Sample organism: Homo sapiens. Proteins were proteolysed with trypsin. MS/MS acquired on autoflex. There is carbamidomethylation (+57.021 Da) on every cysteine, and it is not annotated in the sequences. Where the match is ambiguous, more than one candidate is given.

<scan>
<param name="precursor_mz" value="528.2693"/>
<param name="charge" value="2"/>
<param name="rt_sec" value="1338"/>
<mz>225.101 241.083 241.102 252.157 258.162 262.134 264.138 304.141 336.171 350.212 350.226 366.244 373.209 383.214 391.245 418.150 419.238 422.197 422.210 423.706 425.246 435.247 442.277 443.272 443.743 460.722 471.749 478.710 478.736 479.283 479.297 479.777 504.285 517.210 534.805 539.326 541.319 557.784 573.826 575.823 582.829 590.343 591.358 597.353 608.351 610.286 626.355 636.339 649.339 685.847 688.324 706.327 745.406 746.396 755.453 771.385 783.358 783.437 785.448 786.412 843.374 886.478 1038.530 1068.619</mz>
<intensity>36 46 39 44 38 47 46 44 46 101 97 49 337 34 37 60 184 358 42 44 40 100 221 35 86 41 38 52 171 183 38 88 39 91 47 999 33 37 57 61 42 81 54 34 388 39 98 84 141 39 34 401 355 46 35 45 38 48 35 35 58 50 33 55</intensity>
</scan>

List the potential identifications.
  VLHS(+79.97)PPAVR (confidence 0.99)

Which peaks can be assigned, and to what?
442.277	y4
539.326	y5
706.327	y6
843.374	y7
422.197	y7^2
478.736	y8^2
350.212	b3
517.210	b4
425.246	y4-NH3
608.351	y6-H3PO4
688.324	y6-H2O
745.406	y7-H3PO4
373.209	y7-H3PO4^2
419.238	b4-H3PO4
783.437	b8-H3PO4
479.283	p-H3PO4^2

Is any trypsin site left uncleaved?
No missed sites.

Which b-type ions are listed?
b3 and b4.

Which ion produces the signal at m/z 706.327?
m/z 706.327 corresponds to y6, i.e. the last 6 residues (SPPAVR), charge 1+.